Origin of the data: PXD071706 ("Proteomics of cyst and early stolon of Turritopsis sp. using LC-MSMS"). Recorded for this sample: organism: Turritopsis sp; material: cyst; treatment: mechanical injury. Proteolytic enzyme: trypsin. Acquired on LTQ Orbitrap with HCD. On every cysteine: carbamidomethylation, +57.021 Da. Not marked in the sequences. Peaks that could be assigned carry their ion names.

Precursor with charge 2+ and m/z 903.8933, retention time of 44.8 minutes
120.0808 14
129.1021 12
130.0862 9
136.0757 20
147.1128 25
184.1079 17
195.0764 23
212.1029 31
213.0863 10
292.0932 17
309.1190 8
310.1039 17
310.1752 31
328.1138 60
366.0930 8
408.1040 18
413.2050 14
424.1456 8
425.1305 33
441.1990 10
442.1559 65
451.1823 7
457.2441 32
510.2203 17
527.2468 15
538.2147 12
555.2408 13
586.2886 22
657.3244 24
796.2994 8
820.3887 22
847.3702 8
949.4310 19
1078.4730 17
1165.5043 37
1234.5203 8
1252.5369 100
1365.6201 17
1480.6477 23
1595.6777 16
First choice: no reliable match
Neutral mass: 1805.772 Da